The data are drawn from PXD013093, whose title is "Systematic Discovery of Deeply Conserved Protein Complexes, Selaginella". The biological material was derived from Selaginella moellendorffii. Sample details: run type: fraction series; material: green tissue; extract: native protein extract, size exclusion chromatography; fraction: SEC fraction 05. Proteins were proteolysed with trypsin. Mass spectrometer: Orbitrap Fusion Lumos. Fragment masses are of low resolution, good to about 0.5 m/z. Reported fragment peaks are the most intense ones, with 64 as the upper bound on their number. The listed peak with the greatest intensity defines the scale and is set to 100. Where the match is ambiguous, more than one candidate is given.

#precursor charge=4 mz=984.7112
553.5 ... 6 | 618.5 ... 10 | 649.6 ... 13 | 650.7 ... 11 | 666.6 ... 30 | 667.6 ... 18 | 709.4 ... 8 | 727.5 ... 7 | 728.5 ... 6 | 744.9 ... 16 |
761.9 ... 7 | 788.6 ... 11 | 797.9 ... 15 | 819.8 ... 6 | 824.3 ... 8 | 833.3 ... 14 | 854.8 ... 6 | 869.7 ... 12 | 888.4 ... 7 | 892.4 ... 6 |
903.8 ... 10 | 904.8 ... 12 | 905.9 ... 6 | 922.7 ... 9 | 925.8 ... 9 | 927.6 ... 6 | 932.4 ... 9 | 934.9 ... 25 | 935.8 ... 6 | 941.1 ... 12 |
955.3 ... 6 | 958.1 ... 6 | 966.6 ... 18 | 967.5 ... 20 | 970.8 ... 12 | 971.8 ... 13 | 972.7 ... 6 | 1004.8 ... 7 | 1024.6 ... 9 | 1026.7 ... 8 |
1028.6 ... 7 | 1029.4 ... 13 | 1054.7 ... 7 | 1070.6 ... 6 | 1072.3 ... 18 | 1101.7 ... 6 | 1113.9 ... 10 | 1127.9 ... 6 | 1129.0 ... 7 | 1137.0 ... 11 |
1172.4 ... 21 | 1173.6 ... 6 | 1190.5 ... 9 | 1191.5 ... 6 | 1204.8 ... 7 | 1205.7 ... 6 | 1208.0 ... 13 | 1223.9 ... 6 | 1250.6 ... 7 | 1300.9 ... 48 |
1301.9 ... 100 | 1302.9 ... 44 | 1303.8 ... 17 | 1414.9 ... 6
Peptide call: M[+15.9949]TPQPGVPAEEAGAAVAAESSTGTW[+31.9898]TTVWTDGLTNLDR
Confidence: 0.35
Other candidates: none found
Peak annotations:
  1072.3 y(19) 2+
  1208.0 y(22) 2+
  941.1 b(20) 2+
  618.5 y(5)
  1190.5 y(10)
  1024.6 b(10)
  824.3 b(8)
  1028.6 y(18) 2+
  727.5 b(7)
  1191.5 y(10) 13C